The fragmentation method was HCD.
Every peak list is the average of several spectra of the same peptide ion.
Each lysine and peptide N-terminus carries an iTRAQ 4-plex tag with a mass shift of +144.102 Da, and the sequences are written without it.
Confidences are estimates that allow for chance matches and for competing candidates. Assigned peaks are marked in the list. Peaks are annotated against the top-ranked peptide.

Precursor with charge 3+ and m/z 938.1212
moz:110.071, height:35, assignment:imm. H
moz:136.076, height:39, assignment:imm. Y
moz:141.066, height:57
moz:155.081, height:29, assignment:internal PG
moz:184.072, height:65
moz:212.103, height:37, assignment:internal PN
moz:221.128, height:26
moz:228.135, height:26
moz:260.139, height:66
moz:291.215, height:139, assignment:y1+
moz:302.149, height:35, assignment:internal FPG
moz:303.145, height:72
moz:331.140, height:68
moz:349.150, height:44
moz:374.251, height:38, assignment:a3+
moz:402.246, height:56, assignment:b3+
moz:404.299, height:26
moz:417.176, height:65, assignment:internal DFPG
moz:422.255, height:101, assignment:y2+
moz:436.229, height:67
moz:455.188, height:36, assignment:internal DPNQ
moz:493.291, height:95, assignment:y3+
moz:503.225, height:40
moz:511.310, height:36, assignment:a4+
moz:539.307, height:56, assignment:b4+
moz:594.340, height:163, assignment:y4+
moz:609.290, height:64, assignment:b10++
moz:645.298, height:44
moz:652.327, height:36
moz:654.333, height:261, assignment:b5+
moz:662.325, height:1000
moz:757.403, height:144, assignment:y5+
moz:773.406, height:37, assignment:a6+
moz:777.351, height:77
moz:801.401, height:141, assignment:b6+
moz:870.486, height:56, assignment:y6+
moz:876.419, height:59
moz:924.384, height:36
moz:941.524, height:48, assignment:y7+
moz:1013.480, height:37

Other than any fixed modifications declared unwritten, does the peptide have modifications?
No.

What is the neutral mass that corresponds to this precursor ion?
Neutral mass = 3 × (m/z − 1.00728) = 2811.342 Da.

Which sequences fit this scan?
GSIHDFPGFDPNQDAEALYTAMK [99%]

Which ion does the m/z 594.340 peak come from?
The m/z 594.340 peak is y4+, meaning the last 4 residues (TAMK), charge 1+.

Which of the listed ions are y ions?
y1, y2, y3, y4, y5, y6 and y7.